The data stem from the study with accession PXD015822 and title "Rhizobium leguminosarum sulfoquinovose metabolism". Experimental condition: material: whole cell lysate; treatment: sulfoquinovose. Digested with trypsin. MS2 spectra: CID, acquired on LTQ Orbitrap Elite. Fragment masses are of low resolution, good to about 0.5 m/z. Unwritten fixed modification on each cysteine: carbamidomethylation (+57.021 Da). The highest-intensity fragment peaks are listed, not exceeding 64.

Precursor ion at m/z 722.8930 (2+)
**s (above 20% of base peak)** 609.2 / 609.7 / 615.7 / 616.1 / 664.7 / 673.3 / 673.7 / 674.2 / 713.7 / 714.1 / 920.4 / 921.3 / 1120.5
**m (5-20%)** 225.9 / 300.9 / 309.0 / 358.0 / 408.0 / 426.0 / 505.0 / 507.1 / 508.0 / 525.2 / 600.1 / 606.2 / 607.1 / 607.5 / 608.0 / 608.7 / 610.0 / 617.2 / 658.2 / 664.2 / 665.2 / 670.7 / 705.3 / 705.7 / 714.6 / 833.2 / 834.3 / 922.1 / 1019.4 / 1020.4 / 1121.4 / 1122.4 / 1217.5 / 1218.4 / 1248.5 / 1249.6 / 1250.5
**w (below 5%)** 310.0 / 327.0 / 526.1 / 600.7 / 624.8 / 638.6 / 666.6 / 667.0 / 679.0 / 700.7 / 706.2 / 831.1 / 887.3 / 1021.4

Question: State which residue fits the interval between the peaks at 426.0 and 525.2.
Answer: The difference is 99.2, which corresponds to valine (V), residue mass 99.1.

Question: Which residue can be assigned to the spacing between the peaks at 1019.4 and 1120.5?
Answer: The difference is 101.1, which corresponds to threonine (T), residue mass 101.0.

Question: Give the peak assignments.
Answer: 358.0 is y4+, 408.0 is b4-H2O+, 426.0 is b4+, 505.0 is y5+, 507.1 is b5-H2O+, 525.2 is b5+, 526.1 is b5+ iso1, 606.2 is y6+, 615.7 is y12-H2O++, 624.8 is y12++, 664.2 is y13-H2O++, 673.3 is y13++, 714.1 is precursor-H2O++, 833.2 is y8+, 834.3 is y8+ iso1, 920.4 is y9+, 921.3 is y9+ iso1, 1019.4 is y10+, 1120.5 is y11+, 1121.4 is y11+ iso1, 1248.5 is y12+

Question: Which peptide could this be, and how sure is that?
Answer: VPQTVSNLTFGGPK, probability 0.99

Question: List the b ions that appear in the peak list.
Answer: b4 and b5.

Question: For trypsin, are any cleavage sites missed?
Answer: It has none.

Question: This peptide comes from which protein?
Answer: Gluconolactonase (A4A59_28215, A0A154ICE2, Rhizobium leguminosarum), residues 265 to 278; the same sequence is also encoded elsewhere (other genes: 17).